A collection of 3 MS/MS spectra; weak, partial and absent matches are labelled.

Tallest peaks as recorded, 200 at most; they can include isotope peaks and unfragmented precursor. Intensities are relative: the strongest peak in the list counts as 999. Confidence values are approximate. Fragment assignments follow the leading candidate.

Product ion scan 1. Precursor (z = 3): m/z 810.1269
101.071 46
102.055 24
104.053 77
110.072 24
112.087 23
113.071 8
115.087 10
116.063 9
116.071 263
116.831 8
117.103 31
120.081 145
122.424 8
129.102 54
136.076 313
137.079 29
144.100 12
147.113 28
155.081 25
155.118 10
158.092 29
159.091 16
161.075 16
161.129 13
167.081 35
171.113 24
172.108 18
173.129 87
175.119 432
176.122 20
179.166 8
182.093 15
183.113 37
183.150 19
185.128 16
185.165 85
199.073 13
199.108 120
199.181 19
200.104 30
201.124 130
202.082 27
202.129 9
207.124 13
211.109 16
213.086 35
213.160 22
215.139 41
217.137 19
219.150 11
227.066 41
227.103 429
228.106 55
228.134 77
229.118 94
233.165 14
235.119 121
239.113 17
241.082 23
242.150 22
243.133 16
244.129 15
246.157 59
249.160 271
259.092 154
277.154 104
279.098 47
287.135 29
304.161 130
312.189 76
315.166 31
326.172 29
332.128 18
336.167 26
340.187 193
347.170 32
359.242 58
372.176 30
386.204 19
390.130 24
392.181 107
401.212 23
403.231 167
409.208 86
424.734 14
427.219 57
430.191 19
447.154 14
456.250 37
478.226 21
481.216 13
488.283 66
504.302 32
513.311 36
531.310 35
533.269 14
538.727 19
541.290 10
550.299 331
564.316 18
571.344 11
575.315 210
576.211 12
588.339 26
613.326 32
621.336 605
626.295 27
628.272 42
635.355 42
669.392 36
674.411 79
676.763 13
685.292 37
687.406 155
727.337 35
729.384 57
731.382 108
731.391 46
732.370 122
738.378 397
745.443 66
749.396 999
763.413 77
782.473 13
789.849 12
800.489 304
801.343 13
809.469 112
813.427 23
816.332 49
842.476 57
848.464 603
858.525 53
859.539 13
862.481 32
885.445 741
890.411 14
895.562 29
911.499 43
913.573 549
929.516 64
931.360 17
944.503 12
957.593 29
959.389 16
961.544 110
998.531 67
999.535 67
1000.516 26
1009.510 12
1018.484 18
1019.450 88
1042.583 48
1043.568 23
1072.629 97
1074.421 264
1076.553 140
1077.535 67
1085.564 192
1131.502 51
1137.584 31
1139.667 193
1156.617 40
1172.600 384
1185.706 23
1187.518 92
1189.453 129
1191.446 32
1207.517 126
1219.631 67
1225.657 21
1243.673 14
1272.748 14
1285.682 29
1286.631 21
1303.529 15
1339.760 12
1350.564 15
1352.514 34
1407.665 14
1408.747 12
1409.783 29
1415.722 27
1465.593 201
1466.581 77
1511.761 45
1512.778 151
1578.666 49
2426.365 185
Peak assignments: 147.113 y1, 504.302 y4, 674.411 y6, 745.443 y7, 858.525 y8, 957.593 y9, 1072.629 y10, 1185.706 y11, 1272.748 y12, 1043.568 y20^2, 172.108 b3^2, 513.311 b5, 729.384 b7, 842.476 b8, 929.516 b9, 1042.583 b10, 1156.617 b11, 1243.673 b12, 129.102 y1-H2O, 120.081 b2-NH3^2, 911.499 b9-H2O, 456.250 b9-H2O^2, 1225.657 b12-H2O, 613.326 b12-H2O^2, 1076.553 b21-NH3^2, 112.087 imm(R-NH3)
Ranking:
- RVSGITDLSLNSIDVLAGIE[+14.0157]TLK (low)

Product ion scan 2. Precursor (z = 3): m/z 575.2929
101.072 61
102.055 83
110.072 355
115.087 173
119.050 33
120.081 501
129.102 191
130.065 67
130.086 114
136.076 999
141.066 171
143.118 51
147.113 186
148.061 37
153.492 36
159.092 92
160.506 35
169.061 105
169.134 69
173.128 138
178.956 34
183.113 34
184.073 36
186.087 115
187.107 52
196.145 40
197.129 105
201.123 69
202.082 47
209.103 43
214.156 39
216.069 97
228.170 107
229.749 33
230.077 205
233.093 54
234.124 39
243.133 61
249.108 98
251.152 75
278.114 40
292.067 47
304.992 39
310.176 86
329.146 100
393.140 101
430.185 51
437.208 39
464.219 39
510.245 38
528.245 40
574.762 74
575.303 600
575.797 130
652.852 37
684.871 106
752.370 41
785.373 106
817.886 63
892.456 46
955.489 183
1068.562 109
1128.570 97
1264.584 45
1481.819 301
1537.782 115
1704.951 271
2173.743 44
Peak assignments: 147.113 y1, 310.176 y2, 955.489 y8, 1068.562 y9, 1537.782 y13, 186.087 b2, 129.102 y1-H2O, 130.086 y1-NH3, 169.061 b2-NH3, 209.103 int(AH), 251.152 int(HL), 329.146 int(QEA), 101.072 imm(Q), 102.055 imm(E), 110.072 imm(H), 120.081 imm(F), 136.076 imm(Y)
Ranking:
- ANNFAHLGLFQEAYK isolated at M+1 (high)
Backbone bonds with an ion: 5 of 14 | Order not fixed by the main ion series: A1-N2, N3-H6, G8-A13

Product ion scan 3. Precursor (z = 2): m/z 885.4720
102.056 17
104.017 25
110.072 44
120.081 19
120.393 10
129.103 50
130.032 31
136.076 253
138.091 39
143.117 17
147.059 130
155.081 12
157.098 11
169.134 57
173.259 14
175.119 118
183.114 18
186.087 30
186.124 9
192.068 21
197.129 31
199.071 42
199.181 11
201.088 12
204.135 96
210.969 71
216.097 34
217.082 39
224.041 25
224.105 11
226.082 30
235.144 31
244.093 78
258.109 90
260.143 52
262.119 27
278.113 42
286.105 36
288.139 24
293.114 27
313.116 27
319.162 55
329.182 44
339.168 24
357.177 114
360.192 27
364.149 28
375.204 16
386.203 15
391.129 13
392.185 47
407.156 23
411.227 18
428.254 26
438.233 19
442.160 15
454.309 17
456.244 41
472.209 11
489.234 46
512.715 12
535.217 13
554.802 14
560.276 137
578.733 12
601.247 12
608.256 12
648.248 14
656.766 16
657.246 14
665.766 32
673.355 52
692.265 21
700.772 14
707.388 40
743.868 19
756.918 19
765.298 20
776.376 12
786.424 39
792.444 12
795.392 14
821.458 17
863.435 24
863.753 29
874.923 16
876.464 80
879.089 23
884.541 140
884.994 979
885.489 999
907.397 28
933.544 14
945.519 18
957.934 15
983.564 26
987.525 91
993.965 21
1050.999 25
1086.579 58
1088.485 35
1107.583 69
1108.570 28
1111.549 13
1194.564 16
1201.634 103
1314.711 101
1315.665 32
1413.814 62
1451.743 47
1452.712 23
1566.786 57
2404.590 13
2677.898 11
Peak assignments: 204.135 y2, 319.162 y3, 987.525 y9, 1086.579 y10, 1201.634 y11, 1314.711 y12, 707.388 y13^2, 756.918 y14^2, 792.444 y15^2, 258.109 b3, 357.177 b4, 456.244 b5, 1566.786 b15, 129.103 y1-H2O, 186.124 y2-H2O, 339.168 b4-H2O, 438.233 b5-H2O, 102.056 a1, 329.182 a4, 428.254 a5, 876.464 prec-H2O^2
Ranking:
- EGAVVIDVGVNRLEN[+0.9840]GK (very high)
Backbone bonds with an ion: 9 of 16 | Order not fixed by the main ion series: E1-G2, G9-E14, G16-K17

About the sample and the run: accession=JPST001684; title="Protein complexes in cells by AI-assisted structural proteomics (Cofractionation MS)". The sample was prepared from Bacillus subtilis subsp. subtilis str. 168. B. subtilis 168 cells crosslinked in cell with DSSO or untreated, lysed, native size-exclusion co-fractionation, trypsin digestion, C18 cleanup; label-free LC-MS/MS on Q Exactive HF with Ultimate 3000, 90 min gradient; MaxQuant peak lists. Cleaved with trypsin.